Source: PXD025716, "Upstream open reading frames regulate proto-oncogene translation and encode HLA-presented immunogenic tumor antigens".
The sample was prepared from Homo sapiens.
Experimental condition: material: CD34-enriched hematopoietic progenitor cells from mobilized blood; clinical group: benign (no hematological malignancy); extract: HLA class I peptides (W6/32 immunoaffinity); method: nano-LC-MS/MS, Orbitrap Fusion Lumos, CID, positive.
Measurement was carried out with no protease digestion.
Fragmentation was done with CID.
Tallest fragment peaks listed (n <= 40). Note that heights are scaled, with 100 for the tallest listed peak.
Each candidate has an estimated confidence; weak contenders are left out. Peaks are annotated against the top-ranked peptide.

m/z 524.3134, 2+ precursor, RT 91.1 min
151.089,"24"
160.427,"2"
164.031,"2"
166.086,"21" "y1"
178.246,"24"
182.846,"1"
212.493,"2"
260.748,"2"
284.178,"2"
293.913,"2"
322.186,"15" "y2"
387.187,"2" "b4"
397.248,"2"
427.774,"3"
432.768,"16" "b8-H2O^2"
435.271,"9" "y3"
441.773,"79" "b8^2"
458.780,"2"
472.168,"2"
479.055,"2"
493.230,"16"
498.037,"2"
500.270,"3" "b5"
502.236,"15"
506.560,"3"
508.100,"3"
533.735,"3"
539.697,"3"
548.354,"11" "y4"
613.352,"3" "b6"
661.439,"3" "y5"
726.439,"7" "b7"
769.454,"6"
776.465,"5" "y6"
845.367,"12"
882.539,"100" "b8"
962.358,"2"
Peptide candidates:
1. ASLDLLLRF: 99%
Modifications: none
Molecular formula: C49H82N12O13
Bond coverage: 6 of 8
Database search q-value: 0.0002
From protein: E3 ubiquitin-protein ligase HERC2 (HERC2, O95714)
Protein's organism: Homo sapiens
Precursor neutral mass: 1046.612 Da